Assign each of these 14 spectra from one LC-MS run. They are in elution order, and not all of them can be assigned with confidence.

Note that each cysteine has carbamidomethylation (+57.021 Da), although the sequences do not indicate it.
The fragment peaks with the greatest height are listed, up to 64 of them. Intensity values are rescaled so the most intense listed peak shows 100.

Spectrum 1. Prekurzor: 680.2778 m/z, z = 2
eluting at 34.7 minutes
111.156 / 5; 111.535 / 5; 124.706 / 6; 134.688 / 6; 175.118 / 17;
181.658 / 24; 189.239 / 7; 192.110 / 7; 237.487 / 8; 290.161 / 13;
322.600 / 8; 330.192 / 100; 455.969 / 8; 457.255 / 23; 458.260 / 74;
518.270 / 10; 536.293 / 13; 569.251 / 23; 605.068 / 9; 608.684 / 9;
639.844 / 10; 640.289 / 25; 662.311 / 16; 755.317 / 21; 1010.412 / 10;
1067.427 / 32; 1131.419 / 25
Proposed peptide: AGVGGDM[Oxidation]DACYAR selected as M+1
Estimated probability: 90%
Runners-up: none
Peak annotations:
- y1, 175.118
- y4, 569.251
- y5, 640.289
- y6, 755.317
- y10-CH4SO, 1067.427
- y10, 1131.419

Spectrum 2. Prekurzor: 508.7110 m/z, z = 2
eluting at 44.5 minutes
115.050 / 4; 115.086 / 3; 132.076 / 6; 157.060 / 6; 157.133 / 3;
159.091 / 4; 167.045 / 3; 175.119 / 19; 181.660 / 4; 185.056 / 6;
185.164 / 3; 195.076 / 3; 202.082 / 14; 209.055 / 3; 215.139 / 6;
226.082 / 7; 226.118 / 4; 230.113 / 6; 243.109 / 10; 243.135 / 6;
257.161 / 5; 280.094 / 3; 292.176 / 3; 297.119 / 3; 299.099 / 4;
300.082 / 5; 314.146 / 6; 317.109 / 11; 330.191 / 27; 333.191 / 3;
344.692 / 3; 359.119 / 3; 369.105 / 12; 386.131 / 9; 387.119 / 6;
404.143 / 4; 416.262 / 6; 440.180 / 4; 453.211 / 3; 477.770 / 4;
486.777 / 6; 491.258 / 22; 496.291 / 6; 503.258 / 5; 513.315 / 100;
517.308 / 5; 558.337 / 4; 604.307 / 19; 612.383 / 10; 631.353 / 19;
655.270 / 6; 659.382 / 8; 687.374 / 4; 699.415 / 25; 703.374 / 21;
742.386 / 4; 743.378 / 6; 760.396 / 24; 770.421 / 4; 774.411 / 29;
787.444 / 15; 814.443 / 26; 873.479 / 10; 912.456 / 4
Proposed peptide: SSWSDYDR selected as M+1
Estimated probability: 45%
Runners-up: none
Peak annotations:
- b2-H2O, 157.060
- immonium W, 159.091
- y1, 175.119
- y3, 453.211
- y5, 655.270

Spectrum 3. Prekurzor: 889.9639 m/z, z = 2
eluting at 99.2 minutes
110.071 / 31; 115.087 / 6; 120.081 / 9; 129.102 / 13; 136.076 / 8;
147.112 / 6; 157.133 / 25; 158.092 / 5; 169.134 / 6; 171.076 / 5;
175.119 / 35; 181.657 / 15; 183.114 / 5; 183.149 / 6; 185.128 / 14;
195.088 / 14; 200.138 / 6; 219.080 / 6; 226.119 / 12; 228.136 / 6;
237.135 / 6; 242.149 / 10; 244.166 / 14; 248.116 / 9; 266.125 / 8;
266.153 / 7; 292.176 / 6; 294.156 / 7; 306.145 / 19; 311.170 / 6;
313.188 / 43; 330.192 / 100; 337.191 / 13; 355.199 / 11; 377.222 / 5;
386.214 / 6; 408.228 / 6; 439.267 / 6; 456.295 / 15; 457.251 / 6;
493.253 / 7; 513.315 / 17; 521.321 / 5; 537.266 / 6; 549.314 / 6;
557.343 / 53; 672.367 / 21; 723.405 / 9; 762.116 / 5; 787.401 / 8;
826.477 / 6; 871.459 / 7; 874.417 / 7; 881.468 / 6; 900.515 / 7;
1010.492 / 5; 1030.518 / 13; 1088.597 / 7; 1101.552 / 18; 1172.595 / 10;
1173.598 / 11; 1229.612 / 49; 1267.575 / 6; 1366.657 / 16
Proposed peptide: AIQVHGAAGVSDDTPLAR selected as M+1
Estimated probability: 99%
Runners-up: none
Peak annotations:
- immonium H, 110.071
- a2, 157.133
- y1-NH3, 158.092
- y1, 175.119
- b2, 185.128
- internal-HG, 195.088
- internal-QV-CO, 200.138
- internal-QV, 228.136
- internal-VH, 237.135
- internal-IQ, 242.149
- internal-HGA, 266.125
- internal-VHG, 294.156
- b3, 313.188
- y4-NH3, 439.267
- y4, 456.295
- a5, 521.321
- b5, 549.314
- y5, 557.343
- y6, 672.367
- y7, 787.401
- y8, 874.417
- y10, 1030.518
- y11, 1101.552
- y12, 1172.595
- y12 isotope, 1173.598
- y13, 1229.612
- y14, 1366.657

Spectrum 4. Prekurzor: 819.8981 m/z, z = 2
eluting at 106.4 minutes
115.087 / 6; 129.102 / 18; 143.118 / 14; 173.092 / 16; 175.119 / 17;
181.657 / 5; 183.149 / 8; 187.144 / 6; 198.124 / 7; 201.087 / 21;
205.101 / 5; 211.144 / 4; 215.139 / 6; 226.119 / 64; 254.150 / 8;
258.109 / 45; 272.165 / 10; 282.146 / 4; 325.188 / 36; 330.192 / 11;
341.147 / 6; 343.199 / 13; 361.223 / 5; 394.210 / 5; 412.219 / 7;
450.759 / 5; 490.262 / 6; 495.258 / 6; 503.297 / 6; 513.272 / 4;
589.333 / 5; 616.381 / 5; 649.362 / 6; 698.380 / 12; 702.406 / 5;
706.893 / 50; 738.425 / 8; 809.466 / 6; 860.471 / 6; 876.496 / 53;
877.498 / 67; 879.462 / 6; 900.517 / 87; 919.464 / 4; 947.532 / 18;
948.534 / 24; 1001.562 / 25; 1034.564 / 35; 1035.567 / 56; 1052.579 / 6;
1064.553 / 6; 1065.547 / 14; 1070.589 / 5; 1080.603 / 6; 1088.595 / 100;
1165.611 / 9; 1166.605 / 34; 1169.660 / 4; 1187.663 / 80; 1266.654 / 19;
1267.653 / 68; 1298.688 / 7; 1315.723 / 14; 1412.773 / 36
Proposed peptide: DTLEM[Oxidation]IASENFVPR selected as M+1
Estimated probability: 20%
Runners-up: TSDPATEKVNAWYR selected as M+1 (confidence 5%)
More than one peptide fits the precursor and some of the fragments.
Peak annotations (first sequence):
- y1, 175.119
- y8, 919.464

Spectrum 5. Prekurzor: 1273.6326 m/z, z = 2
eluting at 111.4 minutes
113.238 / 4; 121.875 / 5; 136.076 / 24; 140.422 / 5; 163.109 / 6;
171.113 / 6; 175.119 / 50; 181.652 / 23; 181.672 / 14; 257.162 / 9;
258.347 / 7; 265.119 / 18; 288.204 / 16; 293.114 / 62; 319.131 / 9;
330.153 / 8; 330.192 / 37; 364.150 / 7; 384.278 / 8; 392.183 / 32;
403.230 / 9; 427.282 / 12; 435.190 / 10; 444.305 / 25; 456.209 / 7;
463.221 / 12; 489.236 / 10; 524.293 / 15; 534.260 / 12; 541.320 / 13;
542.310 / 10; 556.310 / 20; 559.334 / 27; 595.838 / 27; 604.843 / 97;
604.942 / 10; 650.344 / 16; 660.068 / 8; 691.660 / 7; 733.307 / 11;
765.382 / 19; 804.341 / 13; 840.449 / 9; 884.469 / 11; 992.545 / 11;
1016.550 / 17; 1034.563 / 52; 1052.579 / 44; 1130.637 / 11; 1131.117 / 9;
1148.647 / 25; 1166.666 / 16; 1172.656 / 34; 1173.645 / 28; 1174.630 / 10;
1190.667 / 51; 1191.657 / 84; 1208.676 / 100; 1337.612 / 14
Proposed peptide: YEVAAAGGVDTTSDPPIGLGDDLRR selected as M+1
Estimated probability: 90%
Runners-up: none
Peak annotations:
- immonium Y, 136.076
- internal-VA, 171.113
- y1, 175.119
- a2, 265.119
- b2, 293.114
- b3, 392.183
- y3-NH3, 427.282
- y3, 444.305
- b4, 463.221
- b5, 534.260
- y4-H2O, 541.320
- y4-NH3, 542.310
- y4, 559.334
- y8-NH3, 884.469
- y11-H2O, 1190.667
- y11-NH3, 1191.657
- y11, 1208.676

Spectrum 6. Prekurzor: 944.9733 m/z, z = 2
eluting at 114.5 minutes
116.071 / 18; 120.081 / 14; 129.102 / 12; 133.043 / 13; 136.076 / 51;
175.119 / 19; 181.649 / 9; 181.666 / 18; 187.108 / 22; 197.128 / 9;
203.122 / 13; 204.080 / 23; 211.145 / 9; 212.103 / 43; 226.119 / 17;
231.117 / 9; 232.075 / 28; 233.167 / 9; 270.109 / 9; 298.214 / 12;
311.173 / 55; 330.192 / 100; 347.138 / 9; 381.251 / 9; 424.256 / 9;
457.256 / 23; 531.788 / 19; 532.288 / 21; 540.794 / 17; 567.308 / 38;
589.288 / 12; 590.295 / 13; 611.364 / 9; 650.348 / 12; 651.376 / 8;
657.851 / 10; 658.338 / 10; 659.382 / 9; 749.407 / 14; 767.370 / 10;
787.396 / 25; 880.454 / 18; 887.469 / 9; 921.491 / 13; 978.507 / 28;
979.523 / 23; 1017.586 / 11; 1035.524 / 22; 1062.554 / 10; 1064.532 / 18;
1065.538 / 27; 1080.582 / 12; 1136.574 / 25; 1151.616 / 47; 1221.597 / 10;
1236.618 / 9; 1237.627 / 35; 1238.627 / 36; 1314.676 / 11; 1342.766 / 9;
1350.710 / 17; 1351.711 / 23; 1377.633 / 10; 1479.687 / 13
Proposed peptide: MVGPDPGLLVTAYAGVCAP selected as M+1
Estimated probability: 99%
Runners-up: none
Peak annotations:
- y1, 116.071
- immonium C(cam), 133.043
- immonium Y, 136.076
- y2, 187.108
- a2, 203.122
- b2, 231.117
- internal-GPD, 270.109
- y3, 347.138
- internal-PGLL, 381.251
- b8, 767.370
- b9, 880.454
- b10, 979.523
- b11-H2O, 1062.554
- b11, 1080.582
- b12, 1151.616
- b13, 1314.676

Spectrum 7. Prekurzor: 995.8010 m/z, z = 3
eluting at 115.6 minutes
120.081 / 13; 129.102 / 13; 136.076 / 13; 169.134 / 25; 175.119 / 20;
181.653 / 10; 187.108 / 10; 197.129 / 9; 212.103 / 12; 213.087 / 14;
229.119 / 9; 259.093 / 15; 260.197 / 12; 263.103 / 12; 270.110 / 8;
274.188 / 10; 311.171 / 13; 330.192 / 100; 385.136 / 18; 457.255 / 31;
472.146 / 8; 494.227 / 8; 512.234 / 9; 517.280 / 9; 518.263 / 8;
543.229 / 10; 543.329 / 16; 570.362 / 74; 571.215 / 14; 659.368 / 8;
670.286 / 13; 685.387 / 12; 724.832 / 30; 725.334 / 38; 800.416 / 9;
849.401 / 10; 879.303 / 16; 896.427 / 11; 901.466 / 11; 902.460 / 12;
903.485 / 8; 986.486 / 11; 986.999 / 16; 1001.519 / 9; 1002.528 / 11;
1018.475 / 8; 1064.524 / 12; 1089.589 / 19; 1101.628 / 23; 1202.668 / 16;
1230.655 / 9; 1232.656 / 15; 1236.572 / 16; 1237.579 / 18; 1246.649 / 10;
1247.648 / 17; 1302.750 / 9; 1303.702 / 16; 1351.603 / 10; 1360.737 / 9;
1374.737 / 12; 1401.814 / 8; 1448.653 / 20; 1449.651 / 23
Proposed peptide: EEISAYGVFDVEPVPDGDYTDDPNVLK selected as M+2
Estimated probability: 90%
Runners-up: none
Peak annotations:
- immonium F, 120.081
- y1-H2O, 129.102
- immonium Y, 136.076
- b2, 259.093
- y2, 260.197
- internal-PDG, 270.110
- internal-PNV, 311.171
- internal-PDGD, 385.136
- b5-H2O, 512.234
- y5, 570.362
- y6, 685.387
- y13²⁺, 724.832
- y13²⁺ isotope, 725.334
- y7, 800.416
- b8, 849.401
- y8, 901.466
- y9, 1064.524
- y11, 1236.572
- y11 isotope, 1237.579
- y12, 1351.603
- y13, 1448.653
- y13 isotope, 1449.651

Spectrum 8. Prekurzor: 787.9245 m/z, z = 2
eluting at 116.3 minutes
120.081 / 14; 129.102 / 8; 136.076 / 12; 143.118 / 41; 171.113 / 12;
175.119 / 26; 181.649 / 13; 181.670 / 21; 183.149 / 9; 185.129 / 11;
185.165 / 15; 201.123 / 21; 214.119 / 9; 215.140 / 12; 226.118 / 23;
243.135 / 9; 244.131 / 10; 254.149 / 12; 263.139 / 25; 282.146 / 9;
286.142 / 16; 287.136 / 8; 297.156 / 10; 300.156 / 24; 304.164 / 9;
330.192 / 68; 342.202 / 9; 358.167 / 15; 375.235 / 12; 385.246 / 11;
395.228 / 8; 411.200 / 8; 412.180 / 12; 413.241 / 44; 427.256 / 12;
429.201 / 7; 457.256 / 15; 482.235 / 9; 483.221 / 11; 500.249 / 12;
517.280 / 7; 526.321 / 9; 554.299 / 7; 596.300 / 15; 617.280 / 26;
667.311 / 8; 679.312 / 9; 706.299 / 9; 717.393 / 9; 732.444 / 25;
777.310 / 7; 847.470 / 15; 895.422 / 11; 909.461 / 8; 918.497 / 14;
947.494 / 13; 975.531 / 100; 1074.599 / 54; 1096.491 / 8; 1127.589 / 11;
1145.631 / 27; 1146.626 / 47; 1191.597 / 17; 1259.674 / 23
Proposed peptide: AATANAVGADLMISLR selected as M+1
Estimated probability: 99%
Runners-up: none
Peak annotations:
- y1, 175.119
- b3-H2O, 226.118
- b3, 244.131
- internal-TAN, 287.136
- b4-H2O, 297.156
- internal-ADL, 300.156
- y3, 375.235
- b5-H2O, 411.200
- b5-NH3, 412.180
- b6-H2O, 482.235
- b6-NH3, 483.221
- b6, 500.249
- y6, 732.444
- y7, 847.470
- y8, 918.497
- y9, 975.531
- y10, 1074.599
- y11, 1145.631
- y11 isotope, 1146.626
- y12, 1259.674

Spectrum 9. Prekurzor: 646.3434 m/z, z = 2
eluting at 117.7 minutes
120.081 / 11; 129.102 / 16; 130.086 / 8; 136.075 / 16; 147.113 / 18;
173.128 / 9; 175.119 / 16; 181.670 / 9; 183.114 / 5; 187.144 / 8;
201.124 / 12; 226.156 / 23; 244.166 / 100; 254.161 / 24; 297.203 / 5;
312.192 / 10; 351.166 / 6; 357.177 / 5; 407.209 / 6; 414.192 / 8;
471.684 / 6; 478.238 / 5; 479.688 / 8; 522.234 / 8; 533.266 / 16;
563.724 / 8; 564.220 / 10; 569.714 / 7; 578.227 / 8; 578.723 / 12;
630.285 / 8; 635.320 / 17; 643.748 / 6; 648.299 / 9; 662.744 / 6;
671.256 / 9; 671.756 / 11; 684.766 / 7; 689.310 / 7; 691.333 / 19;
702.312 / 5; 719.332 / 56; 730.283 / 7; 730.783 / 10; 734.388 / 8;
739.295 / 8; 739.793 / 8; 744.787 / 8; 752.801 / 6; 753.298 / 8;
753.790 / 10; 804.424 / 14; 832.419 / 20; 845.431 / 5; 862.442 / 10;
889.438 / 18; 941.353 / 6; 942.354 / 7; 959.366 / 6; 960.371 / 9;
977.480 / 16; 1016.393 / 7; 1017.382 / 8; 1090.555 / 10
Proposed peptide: VTLDQVIDTMR selected as M+1
Estimated probability: 99%
Runners-up: none
Peak annotations:
- a2, 173.128
- y1, 175.119
- b2-H2O, 183.114
- b2, 201.124
- y3, 407.209
- y4, 522.234
- y5, 635.320
- y6, 734.388
- y7, 862.442
- y8, 977.480
- y9, 1090.555

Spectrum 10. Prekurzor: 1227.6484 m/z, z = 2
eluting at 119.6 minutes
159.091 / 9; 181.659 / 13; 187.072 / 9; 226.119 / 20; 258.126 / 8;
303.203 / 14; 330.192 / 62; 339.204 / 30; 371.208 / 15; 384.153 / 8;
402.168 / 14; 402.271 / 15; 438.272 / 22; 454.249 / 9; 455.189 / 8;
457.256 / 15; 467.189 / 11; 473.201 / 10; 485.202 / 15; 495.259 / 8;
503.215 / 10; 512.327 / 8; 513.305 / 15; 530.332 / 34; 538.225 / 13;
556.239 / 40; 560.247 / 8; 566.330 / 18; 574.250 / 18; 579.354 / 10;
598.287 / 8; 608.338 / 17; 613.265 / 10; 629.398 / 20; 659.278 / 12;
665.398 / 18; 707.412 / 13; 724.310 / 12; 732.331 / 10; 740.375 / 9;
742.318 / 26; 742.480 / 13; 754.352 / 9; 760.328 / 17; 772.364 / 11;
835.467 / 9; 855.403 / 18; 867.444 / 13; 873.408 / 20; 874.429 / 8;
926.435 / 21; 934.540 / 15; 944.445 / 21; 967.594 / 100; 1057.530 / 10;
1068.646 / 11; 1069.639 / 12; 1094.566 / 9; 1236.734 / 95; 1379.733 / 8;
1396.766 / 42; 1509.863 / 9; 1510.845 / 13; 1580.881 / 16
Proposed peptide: TAGSGEAWLAICPATPQLVQVGVK selected as M+1
Estimated probability: 99%
Runners-up: none
Peak annotations:
- immonium W, 159.091
- internal-GE, 187.072
- internal-PQ, 226.119
- internal-AW, 258.126
- y3, 303.203
- internal-PQL, 339.204
- internal-AWL, 371.208
- y4, 402.271
- internal-PQLV, 438.272
- b6-H2O, 485.202
- internal-PATPQ, 495.259
- b6, 503.215
- y5-NH3, 513.305
- y5, 530.332
- b7-H2O, 556.239
- internal-PQLVQ, 566.330
- b7, 574.250
- internal-PATPQL, 608.338
- y6, 629.398
- internal-PQLVQV, 665.398
- a8, 732.331
- b8-H2O, 742.318
- y7, 742.480
- b8, 760.328
- b9-H2O, 855.403
- b9, 873.408
- b10-H2O, 926.435
- b10, 944.445
- y9, 967.594
- b11, 1057.530
- y10, 1068.646
- y12, 1236.734
- y13-NH3, 1379.733
- y13, 1396.766
- y14, 1509.863
- y15, 1580.881

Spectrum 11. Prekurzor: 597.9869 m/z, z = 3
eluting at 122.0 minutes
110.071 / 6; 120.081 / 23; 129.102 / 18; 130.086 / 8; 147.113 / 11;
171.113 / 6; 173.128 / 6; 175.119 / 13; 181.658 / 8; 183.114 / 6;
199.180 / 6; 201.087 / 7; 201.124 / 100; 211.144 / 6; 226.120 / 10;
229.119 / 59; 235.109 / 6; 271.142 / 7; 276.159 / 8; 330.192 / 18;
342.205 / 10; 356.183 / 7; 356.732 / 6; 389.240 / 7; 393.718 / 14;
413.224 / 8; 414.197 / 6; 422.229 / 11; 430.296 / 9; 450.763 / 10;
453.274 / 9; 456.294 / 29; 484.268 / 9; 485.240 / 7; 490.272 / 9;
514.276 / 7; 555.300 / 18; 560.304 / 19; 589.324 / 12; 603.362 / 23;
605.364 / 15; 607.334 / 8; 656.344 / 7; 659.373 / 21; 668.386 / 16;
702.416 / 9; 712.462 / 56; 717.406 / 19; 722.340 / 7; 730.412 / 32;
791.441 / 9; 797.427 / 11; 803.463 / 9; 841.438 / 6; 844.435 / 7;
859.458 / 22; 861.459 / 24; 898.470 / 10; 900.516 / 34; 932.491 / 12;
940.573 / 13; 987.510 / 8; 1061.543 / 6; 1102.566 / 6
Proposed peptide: RSVLFNSGAEAVENAVK selected as M+1
Estimated probability: 99%
Runners-up: none
Peak annotations:
- immonium F, 120.081
- y1-H2O, 129.102
- y1-NH3, 130.086
- y1, 147.113
- y6²⁺, 330.192
- b7-H2O²⁺, 393.718
- internal-AVEN, 414.197
- b8-H2O²⁺, 422.229
- b4, 456.294
- y5, 560.304
- b5, 603.362
- y6, 659.373
- b6, 717.406
- y7, 730.412
- y8-H2O, 841.438
- b8-NH3, 844.435
- y8, 859.458
- b8, 861.459
- b9, 932.491
- y10, 987.510
- b10, 1061.543

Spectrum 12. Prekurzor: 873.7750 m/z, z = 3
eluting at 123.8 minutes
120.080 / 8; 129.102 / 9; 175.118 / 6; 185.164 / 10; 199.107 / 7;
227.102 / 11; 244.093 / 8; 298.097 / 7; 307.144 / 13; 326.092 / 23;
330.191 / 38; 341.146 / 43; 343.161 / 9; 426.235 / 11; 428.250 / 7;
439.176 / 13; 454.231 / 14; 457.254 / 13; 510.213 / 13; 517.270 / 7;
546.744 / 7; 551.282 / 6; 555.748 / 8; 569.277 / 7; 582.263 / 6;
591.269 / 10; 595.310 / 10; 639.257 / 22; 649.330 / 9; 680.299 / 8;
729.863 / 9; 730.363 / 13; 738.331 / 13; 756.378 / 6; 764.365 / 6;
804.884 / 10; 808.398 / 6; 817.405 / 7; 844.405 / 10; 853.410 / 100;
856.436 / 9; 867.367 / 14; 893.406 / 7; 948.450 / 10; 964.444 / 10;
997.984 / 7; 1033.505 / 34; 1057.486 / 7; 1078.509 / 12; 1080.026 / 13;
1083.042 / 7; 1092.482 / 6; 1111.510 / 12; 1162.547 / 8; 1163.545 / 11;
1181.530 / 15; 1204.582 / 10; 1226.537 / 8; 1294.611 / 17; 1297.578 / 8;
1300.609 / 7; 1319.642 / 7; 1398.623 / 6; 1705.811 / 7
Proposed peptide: VLDGAVAVFDGKEGVEPQSEQVW[Trp->Kynurenin]R
Estimated probability: 35%
Runners-up: none
Peak annotations:
- immonium F, 120.080
- y1, 175.118
- a2, 185.164
- y6, 808.398
- y8, 1033.505
- b21²⁺, 1078.509
- y9, 1162.547
- y9 isotope, 1163.545
- y11-H2O, 1300.609

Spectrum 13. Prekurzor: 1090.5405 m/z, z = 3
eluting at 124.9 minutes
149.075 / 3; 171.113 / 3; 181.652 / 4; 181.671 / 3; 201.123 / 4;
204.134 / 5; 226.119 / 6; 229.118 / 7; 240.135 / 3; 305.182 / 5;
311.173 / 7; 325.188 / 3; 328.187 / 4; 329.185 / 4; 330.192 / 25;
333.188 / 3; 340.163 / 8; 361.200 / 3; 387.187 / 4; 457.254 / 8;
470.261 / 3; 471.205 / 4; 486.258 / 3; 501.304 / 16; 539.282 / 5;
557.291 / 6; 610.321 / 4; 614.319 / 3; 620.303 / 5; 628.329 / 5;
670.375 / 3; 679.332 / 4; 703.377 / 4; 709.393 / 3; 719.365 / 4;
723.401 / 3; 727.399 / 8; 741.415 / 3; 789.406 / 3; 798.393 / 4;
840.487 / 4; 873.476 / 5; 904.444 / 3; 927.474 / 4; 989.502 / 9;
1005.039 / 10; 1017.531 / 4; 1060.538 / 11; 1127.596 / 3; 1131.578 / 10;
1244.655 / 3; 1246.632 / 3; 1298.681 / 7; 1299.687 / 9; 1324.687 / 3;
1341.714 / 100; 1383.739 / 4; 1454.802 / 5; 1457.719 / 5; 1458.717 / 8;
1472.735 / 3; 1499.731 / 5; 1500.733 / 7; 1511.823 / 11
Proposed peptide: VGVGMTRPEVTWGEPQNMPTDIELEPVTGK selected as M+2
Estimated probability: 55%
Runners-up: none
Peak annotations:
- y2, 204.134
- y3, 305.182
- y5, 501.304
- b9, 927.474
- b11, 1127.596
- y12, 1298.681
- y12 isotope, 1299.687
- b14, 1499.731
- b14 isotope, 1500.733

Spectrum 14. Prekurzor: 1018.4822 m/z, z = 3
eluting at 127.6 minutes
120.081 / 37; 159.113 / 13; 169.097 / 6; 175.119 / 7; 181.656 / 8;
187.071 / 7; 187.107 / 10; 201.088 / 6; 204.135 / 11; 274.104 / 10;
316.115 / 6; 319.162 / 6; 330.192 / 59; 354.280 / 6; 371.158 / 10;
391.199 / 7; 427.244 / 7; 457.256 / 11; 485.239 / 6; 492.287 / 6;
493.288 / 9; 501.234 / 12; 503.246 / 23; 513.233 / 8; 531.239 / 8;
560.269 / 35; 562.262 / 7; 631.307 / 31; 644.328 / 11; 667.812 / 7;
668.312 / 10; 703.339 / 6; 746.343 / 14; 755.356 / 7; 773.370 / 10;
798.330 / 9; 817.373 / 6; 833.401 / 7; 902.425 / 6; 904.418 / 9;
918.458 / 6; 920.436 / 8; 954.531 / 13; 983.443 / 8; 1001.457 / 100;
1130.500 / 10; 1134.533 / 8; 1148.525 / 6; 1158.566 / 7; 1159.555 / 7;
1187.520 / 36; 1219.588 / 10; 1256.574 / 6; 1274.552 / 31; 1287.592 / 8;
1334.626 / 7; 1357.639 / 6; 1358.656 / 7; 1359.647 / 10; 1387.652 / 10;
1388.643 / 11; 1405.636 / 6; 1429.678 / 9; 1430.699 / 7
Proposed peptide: SVASGEIEFVDAEAFLLSGEPSADAGPSDGK selected as M+1
Estimated probability: 99%
Runners-up: none
Peak annotations:
- immonium F, 120.081
- a2, 159.113
- b2-H2O, 169.097
- internal-GE, 187.071
- b2, 187.107
- internal-AE, 201.088
- y2, 204.135
- internal-SGE, 274.104
- internal-DAE, 316.115
- y3, 319.162
- internal-SGEP, 371.158
- y5-H2O, 485.239
- y11²⁺, 501.234
- y5, 503.246
- b6-H2O, 513.233
- b6, 531.239
- y6, 560.269
- y7, 631.307
- b7, 644.328
- y8, 746.343
- b8-H2O, 755.356
- b8, 773.370
- y9, 817.373
- b9-H2O, 902.425
- b9, 920.436
- y11-H2O, 983.443
- y11, 1001.457
- y12, 1130.500
- b11, 1134.533
- y13, 1187.520
- y14, 1274.552
- b13, 1334.626
- y15, 1387.652
- b14, 1405.636

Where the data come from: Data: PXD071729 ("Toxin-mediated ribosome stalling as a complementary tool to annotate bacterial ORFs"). Organism(s): Mycobacterium tuberculosis H37Rv. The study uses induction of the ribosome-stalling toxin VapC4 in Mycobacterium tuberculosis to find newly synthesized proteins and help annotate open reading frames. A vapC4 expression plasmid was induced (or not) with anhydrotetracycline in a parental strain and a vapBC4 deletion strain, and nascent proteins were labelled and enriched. Protease used: trypsin. Spectra from Orbitrap Eclipse.